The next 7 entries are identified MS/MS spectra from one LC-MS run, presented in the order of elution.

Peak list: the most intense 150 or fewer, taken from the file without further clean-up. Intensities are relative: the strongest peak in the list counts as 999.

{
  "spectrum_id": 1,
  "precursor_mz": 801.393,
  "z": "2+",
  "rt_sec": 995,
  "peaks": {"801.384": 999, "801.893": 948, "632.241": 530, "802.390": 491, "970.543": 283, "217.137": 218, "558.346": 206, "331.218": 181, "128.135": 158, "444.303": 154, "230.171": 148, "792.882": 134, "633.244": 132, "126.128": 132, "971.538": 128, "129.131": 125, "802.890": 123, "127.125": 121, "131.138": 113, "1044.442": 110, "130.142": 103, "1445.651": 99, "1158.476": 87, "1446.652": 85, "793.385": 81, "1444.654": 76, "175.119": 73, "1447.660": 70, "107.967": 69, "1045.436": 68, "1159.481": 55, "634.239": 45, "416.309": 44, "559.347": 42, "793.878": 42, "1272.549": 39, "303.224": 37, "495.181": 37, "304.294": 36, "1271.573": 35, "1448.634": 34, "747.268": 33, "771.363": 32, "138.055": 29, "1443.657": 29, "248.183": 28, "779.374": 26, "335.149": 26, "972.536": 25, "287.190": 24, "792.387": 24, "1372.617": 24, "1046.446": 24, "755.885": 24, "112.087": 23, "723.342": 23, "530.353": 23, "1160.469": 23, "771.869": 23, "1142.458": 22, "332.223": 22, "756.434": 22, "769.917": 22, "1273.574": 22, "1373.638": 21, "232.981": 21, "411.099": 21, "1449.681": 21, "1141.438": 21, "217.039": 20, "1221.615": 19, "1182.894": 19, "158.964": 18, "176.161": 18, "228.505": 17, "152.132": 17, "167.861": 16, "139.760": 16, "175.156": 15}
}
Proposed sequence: (+229.16)-TINPTVDHC(+57.02)C(+57.02)R, very strong, 99%
Molecular formula: C62[13C]4H109N20[15N]O21S2; Monoisotopic mass: 1600.7653 Da; Residues the ladder does not order: P4-V6
Peak annotations: 112.087 imm R-NH3, 126.128 tag reporter, 127.125 tag reporter, 128.135 tag reporter, 129.131 tag reporter, 130.142 tag reporter, 131.138 tag reporter, 175.119 y1+, 230.171 tag ion, 303.224 a1+, 331.218 b1+, 332.223 b1+ isotope, 335.149 y2+, 416.309 a2+, 444.303 b2+, 495.181 y3+, 530.353 a3+, 558.346 b3+, 559.347 b3+ isotope, 632.241 y4+, 633.244 y4+ isotope, 747.268 y5+, 792.387 prec-H2O++, 792.882 prec-NH3++, 793.385 prec-NH3++ isotope, 970.543 b7+, 971.538 b7+ isotope, 972.536 b7+ 2nd isotope, 1044.442 y8+, 1045.436 y8+ isotope, 1046.446 y8+ 2nd isotope, 1158.476 y9+, 1159.481 y9+ isotope, 1271.573 y10+

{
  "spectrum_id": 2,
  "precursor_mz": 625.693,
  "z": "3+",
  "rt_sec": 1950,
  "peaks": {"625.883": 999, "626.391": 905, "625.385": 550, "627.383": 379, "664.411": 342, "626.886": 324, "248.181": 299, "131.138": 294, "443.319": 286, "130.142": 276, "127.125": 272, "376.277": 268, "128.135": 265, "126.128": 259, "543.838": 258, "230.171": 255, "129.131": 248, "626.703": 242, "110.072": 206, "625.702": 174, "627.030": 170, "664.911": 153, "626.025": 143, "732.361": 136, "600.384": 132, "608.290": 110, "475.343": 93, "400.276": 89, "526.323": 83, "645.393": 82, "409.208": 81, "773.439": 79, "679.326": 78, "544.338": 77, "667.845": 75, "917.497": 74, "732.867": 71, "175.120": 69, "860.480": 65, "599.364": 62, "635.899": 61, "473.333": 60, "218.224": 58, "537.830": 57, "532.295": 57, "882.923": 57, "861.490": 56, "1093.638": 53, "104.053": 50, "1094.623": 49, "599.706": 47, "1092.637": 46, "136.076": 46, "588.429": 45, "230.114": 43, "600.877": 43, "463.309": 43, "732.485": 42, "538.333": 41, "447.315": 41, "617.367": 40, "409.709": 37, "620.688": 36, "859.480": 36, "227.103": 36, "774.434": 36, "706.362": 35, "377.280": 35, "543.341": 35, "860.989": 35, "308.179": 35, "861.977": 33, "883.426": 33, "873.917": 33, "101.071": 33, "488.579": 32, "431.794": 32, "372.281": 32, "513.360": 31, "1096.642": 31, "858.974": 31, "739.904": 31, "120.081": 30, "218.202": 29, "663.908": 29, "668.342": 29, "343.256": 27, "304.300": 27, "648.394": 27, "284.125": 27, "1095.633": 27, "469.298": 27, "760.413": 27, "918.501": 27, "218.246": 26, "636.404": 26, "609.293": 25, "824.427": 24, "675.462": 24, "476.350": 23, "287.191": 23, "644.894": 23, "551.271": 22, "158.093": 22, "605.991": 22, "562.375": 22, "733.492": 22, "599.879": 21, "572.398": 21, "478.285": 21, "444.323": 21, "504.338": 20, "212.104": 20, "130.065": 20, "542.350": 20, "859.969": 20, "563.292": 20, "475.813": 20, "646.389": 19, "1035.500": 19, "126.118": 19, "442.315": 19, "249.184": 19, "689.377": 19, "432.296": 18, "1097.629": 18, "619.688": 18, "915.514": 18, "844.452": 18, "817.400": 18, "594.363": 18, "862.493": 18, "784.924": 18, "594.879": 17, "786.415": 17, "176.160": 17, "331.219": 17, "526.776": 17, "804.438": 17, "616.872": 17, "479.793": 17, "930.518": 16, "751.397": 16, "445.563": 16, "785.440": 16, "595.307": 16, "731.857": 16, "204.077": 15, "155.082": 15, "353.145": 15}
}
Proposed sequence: (+229.16)-SNTIQSGPEGSLVK(+229.16), strong, 90%
Molecular formula: C75[13C]8H141N19[15N]2O27; Monoisotopic mass: 1874.0515 Da; Residues the ladder does not order: S1-T3, I4-Q5, P8-E9
Peak annotations: 101.071 imm Q, 126.118 tag reporter, 126.128 tag reporter, 127.125 tag reporter, 128.135 tag reporter, 129.131 tag reporter, 130.142 tag reporter, 131.138 tag reporter, 230.171 tag ion, 376.277 y1+, 377.280 y1+ isotope, 475.343 y2+, 476.350 y2+ isotope, 479.793 y7++, 532.295 b3+, 588.429 y3+, 619.688 prec-H2O+++, 675.462 y4+, 732.485 y5+, 733.492 y5+ isotope, 773.439 b5+, 860.480 b6+, 861.490 b6+ isotope, 862.493 b6+ 2nd isotope, 917.497 b7+, 918.501 b7+ isotope

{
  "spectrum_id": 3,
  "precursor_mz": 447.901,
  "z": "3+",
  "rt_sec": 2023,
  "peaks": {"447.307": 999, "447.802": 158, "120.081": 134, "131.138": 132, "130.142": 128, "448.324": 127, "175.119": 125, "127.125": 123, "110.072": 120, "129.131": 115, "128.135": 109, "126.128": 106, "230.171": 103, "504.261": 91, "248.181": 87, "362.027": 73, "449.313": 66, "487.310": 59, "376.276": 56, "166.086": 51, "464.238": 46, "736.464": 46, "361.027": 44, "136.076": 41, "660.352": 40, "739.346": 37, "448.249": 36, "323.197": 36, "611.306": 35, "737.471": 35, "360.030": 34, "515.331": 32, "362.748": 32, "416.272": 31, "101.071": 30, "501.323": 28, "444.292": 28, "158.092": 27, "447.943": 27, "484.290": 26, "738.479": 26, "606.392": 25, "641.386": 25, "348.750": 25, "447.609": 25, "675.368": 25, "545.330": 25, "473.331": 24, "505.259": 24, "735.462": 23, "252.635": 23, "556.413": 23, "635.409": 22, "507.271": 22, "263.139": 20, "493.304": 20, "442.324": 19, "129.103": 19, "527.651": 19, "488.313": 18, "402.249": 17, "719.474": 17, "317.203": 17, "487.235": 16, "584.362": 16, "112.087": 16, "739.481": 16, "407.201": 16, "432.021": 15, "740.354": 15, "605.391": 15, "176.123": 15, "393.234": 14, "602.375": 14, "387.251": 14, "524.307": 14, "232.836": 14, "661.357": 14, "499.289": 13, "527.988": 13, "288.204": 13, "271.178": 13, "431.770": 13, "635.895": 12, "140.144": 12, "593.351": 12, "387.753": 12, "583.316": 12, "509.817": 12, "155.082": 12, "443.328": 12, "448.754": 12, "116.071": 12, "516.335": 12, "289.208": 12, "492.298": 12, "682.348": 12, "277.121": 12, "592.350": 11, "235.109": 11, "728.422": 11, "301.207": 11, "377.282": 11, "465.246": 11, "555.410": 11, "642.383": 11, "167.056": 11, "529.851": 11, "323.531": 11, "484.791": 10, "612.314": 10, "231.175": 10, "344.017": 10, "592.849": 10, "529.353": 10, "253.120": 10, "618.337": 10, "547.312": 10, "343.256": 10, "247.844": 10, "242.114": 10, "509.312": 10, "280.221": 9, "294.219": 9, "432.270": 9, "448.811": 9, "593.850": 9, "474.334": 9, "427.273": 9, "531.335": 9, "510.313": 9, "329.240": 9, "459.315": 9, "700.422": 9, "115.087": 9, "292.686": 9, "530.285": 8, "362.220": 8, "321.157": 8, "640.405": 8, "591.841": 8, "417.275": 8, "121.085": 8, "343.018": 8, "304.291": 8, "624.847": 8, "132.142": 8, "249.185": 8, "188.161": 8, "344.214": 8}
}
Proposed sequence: (+229.16)-SM(+15.99)FAGVPTMR, very strong, 99%
Molecular formula: C55[13C]4H97N14[15N]O16S2; Monoisotopic mass: 1340.6784 Da; Residues the ladder does not order: G5-V6, P7-M9
Peak annotations: 112.087 imm R-NH3, 120.081 imm F, 121.085 imm F isotope, 126.128 tag reporter, 127.125 tag reporter, 128.135 tag reporter, 129.131 tag reporter, 130.142 tag reporter, 131.138 tag reporter, 132.142 tag reporter isotope, 158.092 y1-NH3+, 175.119 y1+, 176.123 y1+ isotope, 230.171 tag ion, 231.175 tag ion isotope, 252.635 y4++, 317.203 b1+, 464.238 b2+, 465.246 b2+ isotope, 487.235 y4-NH3+, 504.261 y4+, 547.312 b3-CH4SO+, 583.316 a3+, 611.306 b3+, 612.314 b3+ isotope, 660.352 y6+, 661.357 y6+ isotope, 675.368 b5-CH4SO+, 682.348 b4+

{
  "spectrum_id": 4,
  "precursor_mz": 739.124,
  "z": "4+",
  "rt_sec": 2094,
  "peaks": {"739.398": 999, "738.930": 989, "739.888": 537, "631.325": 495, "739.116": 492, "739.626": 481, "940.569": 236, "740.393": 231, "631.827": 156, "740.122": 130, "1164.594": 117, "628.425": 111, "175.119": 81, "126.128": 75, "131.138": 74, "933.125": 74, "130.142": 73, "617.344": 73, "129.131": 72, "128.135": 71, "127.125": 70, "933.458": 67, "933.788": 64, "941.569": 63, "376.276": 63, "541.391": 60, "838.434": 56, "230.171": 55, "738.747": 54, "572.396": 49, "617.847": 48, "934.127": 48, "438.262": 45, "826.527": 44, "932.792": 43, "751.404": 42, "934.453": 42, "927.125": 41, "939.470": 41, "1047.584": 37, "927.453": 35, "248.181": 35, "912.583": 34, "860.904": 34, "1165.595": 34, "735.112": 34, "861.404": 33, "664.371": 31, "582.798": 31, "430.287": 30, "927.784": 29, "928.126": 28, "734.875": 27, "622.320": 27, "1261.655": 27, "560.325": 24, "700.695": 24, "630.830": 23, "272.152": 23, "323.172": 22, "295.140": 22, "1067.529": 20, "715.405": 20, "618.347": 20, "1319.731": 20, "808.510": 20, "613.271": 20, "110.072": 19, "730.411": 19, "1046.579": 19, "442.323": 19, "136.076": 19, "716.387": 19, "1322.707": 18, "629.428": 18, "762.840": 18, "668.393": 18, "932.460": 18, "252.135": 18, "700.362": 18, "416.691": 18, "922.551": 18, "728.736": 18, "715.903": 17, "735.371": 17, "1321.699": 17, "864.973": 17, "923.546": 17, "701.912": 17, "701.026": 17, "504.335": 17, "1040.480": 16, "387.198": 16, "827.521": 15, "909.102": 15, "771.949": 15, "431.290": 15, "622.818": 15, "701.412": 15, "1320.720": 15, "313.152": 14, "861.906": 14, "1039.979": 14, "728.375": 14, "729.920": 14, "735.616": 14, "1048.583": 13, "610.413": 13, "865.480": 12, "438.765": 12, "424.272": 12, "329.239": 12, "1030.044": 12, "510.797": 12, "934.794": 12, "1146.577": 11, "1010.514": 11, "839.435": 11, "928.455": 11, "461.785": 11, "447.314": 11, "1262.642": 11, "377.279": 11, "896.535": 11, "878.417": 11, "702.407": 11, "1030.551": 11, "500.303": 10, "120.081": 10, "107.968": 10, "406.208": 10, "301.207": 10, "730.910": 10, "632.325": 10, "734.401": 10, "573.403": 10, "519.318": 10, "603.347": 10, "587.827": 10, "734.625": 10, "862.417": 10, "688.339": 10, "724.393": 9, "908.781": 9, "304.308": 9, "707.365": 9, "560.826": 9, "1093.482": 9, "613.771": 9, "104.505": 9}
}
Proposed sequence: (+229.16)-AGC(+57.02)K(+229.16)PFNPVLGETYEC(+57.02)ERPDR, very strong, 99%
Molecular formula: C122[13C]8H203N33[15N]2O39S2; Monoisotopic mass: 2952.4628 Da; Residues the ladder does not order: G2-K4, P5-F6, P8-V9, G11-E12, T13-E15, C16-E17, P19-D20
Peak annotations: 120.081 imm F, 126.128 tag reporter, 127.125 tag reporter, 128.135 tag reporter, 129.131 tag reporter, 130.142 tag reporter, 131.138 tag reporter, 136.076 imm Y, 175.119 y1+, 230.171 tag ion, 272.152 y4++, 301.207 b1+, 387.198 y3+, 416.691 y6++, 438.262 b4++, 438.765 b4++ isotope, 560.325 b6++, 560.826 b6++ isotope, 613.271 y9++, 613.771 y9++ isotope, 617.344 b7++, 617.847 b7++ isotope, 618.347 b7++ 2nd isotope, 715.405 b9++, 715.903 b9++ isotope, 734.625 prec-H2O++++, 734.875 prec-NH3++++, 762.840 y12++, 771.949 b10++, 860.904 y14++, 861.404 y14++ isotope, 861.906 y14++ 2nd isotope, 864.973 b12++, 865.480 b12++ isotope, 927.125 b20+++, 927.453 b20+++ isotope, 927.784 b20+++ 2nd isotope, 928.126 b20+++ 3rd isotope, 1039.979 y17++, 1040.480 y17++ isotope

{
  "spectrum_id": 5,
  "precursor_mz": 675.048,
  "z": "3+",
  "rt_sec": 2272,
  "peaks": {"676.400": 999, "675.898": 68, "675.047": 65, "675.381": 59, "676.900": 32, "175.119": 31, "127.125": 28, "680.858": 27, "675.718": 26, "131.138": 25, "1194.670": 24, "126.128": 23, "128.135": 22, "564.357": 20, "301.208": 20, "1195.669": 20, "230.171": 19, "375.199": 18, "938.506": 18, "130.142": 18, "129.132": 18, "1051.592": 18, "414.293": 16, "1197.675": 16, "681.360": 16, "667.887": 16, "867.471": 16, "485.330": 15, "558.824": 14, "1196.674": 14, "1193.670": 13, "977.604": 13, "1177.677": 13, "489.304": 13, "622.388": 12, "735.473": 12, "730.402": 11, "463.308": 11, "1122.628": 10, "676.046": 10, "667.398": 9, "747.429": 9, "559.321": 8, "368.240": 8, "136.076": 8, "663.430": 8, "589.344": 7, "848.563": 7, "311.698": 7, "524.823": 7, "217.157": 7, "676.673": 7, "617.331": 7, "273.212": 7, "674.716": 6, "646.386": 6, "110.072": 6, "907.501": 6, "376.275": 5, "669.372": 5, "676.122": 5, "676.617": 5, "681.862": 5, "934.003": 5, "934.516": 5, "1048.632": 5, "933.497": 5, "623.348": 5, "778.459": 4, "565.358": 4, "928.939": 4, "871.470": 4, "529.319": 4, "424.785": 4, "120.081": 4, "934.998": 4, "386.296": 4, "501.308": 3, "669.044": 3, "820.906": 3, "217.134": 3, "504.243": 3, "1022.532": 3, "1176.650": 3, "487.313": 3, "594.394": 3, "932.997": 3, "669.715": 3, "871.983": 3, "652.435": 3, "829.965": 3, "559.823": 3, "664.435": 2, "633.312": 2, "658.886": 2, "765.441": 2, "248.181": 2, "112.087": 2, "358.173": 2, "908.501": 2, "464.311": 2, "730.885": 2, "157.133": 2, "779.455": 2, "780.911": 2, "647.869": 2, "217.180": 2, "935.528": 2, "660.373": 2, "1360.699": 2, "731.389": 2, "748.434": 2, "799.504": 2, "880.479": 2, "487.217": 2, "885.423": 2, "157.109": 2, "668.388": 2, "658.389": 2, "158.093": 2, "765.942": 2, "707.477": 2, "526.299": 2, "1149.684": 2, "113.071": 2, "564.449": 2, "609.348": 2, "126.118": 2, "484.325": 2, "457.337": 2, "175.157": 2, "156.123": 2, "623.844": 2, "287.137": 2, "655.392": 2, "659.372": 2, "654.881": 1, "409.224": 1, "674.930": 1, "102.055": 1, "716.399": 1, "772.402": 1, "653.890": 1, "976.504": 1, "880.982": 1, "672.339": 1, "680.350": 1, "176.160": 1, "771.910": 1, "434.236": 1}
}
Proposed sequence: (+229.16)-RIGIFGQDEDVTSK(+229.16), very strong, 99%
Molecular formula: C83[13C]8H149N21[15N]2O28; Monoisotopic mass: 2022.1151 Da; Residues the ladder does not order: R1-Q7
Peak annotations: 102.055 imm E, 112.087 imm R-NH3, 120.081 imm F, 126.118 tag reporter, 126.128 tag reporter, 127.125 tag reporter, 128.135 tag reporter, 129.132 tag reporter, 130.142 tag reporter, 131.138 tag reporter, 230.171 tag ion, 376.275 y1+, 463.308 y2+, 464.311 y2+ isotope, 501.308 b7++, 558.824 b8++, 559.321 b8++ isotope, 559.823 b8++ 2nd isotope, 564.357 y3+, 565.358 y3+ isotope, 623.348 b9++, 646.386 y4-NH3+, 652.435 b4-NH3+, 663.430 y4+, 664.435 y4+ isotope, 669.044 prec-H2O+++, 669.372 prec-NH3+++, 672.339 b10-NH3++, 675.047 prec+++, 675.381 prec+++ isotope, 675.718 prec+++ 2nd isotope, 680.858 b10++, 681.360 b10++ isotope, 681.862 b10++ 2nd isotope, 730.402 b11++, 771.910 b12-H2O++, 772.402 b12-NH3++, 778.459 y5+, 780.911 b12++, 799.504 b5-NH3+, 907.501 y6+, 908.501 y6+ isotope, 1022.532 y7+, 1360.699 b10+

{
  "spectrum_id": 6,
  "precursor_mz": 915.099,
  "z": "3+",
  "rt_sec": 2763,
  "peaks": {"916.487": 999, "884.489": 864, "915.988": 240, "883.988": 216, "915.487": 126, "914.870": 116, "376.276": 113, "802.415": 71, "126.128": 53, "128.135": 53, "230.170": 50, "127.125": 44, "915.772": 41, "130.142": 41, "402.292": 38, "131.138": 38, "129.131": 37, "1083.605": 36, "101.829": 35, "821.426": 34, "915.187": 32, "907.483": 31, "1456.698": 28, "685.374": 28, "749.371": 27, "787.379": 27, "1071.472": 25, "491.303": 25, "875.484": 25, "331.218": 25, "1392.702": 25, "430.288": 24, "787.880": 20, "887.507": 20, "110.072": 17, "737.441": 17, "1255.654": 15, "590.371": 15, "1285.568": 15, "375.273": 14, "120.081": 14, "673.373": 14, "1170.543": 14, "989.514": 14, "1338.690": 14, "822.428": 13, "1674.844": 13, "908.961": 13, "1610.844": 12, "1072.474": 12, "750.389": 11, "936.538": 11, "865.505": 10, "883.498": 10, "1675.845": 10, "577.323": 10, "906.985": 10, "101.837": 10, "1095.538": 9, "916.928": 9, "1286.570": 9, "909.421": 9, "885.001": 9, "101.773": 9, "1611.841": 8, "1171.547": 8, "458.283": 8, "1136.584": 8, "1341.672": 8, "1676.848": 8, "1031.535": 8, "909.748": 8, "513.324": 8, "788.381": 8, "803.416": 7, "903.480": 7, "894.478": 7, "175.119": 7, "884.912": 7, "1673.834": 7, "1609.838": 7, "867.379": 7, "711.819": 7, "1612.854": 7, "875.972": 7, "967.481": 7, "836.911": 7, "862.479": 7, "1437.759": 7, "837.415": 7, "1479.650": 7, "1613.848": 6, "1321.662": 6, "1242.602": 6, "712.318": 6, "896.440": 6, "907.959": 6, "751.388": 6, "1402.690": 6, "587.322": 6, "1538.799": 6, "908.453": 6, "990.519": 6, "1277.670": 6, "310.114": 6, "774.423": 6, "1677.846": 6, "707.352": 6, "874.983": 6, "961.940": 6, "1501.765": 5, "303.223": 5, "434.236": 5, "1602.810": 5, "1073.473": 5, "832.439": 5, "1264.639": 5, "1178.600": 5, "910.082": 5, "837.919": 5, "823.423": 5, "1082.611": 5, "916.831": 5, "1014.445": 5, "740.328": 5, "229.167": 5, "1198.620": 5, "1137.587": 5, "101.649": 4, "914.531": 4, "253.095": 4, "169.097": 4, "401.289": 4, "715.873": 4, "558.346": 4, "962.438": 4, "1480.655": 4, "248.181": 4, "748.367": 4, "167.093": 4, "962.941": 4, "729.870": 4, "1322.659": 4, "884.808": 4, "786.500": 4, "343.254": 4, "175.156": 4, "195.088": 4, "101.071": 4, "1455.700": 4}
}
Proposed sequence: (+229.16)-LDEYAPAFQGHDVGFC(+57.02)C(+57.02)LGTTR, strong, 90%
Molecular formula: C117[13C]4H180N31[15N]O37S2; Monoisotopic mass: 2742.2733 Da; Residues the ladder does not order: P6-A7, C17-L18, G19-T21
Peak annotations: 101.071 imm Q, 110.072 imm H, 120.081 imm F, 126.128 tag reporter, 127.125 tag reporter, 128.135 tag reporter, 129.131 tag reporter, 130.142 tag reporter, 131.138 tag reporter, 175.119 y1+, 230.170 tag ion, 343.254 b1+, 430.288 a2+, 434.236 y4+, 458.283 b2+, 587.322 b3+, 707.352 y6+, 711.819 y12++, 712.318 y12++ isotope, 729.870 b11++, 740.328 y13++, 750.389 b4+, 751.388 b4+ isotope, 787.379 b12++, 787.880 b12++ isotope, 788.381 b12++ 2nd isotope, 821.426 b5+, 822.428 b5+ isotope, 836.911 b13++, 837.415 b13++ isotope, 837.919 b13++ 2nd isotope, 867.379 y7+, 909.421 prec-NH3+++, 909.748 prec-NH3+++ isotope, 910.082 prec-NH3+++ 2nd isotope, 961.940 y17++, 962.438 y17++ isotope, 962.941 y17++ 2nd isotope, 989.514 b7+, 990.519 b7+ isotope, 1014.445 y8+, 1071.472 y9+, 1072.474 y9+ isotope, 1073.473 y9+ 2nd isotope, 1136.584 b8+, 1137.587 b8+ isotope, 1170.543 y10+, 1171.547 y10+ isotope, 1264.639 b9+, 1285.568 y11+, 1286.570 y11+ isotope, 1321.662 b10+, 1322.659 b10+ isotope, 1479.650 y13+, 1480.655 y13+ isotope

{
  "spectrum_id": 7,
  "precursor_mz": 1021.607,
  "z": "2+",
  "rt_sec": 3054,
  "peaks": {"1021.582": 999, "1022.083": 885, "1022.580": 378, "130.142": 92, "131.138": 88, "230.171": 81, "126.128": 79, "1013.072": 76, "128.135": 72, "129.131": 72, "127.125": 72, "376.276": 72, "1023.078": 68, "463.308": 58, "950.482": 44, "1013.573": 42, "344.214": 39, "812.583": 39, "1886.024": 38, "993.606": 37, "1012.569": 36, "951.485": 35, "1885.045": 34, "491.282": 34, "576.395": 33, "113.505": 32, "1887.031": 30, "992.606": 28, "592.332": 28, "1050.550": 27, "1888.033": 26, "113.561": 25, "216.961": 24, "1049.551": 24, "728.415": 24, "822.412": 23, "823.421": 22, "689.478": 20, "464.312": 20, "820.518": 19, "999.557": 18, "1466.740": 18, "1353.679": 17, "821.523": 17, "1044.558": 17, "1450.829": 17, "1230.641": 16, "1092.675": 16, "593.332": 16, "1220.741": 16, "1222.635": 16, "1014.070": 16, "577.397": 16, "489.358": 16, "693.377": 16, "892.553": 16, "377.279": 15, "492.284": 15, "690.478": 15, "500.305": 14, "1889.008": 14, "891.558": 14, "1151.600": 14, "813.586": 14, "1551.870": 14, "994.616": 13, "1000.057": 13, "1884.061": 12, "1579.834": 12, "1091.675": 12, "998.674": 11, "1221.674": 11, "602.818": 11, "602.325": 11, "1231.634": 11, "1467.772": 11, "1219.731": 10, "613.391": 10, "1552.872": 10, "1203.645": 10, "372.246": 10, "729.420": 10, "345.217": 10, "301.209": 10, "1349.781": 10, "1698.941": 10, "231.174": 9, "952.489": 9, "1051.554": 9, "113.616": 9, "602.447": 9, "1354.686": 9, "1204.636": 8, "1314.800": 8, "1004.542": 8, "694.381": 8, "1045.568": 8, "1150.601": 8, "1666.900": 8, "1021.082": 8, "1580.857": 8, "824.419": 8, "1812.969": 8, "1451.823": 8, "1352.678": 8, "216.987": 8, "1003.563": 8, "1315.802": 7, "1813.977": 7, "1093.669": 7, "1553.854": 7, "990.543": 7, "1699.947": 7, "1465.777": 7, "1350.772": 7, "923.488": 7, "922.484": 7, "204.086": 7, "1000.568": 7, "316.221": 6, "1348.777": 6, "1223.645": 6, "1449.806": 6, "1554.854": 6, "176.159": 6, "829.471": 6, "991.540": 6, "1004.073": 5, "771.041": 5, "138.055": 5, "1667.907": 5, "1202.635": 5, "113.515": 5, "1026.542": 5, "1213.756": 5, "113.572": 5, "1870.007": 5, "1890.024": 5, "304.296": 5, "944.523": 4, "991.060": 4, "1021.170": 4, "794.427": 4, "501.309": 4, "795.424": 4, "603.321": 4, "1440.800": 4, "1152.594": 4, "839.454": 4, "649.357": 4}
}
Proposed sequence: (+229.16)-AAQLDTSQWPLLLK(+229.16), very strong, 99%
Molecular formula: C89[13C]8H158N20[15N]2O25; Monoisotopic mass: 2041.1978 Da; Residues the ladder does not order: S7-Q8, P10-L11
Peak annotations: 126.128 tag reporter, 127.125 tag reporter, 128.135 tag reporter, 129.131 tag reporter, 130.142 tag reporter, 131.138 tag reporter, 230.171 tag ion, 231.174 tag ion isotope, 301.209 b1+, 372.246 b2+, 376.276 y1+, 377.279 y1+ isotope, 489.358 y2+, 500.305 b3+, 501.309 b3+ isotope, 602.447 y3+, 613.391 b4+, 728.415 b5+, 729.420 b5+ isotope, 812.583 y5+, 813.586 y5+ isotope, 829.471 b6+, 998.674 y6+, 1026.542 b8-H2O+, 1044.558 b8+, 1045.568 b8+ isotope, 1202.635 a9+, 1213.756 y8+, 1230.641 b9+, 1231.634 b9+ isotope, 1314.800 y9+, 1315.802 y9+ isotope, 1553.854 b12+, 1554.854 b12+ isotope
Probably co-isolated: (+229.16)-NFTTEQVTAMLLSK(+229.16)/2 at m/z 1021.08, with 463.308 y2+, 491.282 b2+, 576.395 y3+, 592.332 b3+, 689.478 y4+, 693.377 b4+, 820.518 y5+, 891.558 y6+, 950.482 b6+, 992.606 y7+, 1049.551 b7+, 1091.675 y8+, 1150.601 b8+, 1219.731 y9+, 1348.777 y10+, 1352.678 b10+

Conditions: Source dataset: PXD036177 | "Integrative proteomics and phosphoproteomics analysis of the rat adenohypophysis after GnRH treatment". Source species: Rattus norvegicus. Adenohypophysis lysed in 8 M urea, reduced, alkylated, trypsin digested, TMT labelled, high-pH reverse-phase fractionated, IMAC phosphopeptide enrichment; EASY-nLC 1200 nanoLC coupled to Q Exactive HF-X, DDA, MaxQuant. Conditions of this sample: material: adenohypophysis; multiplexed conditions: negative control and GnRH (gonadorelin) treated. Digestion enzyme: trypsin. Fragmentation was done with HCD.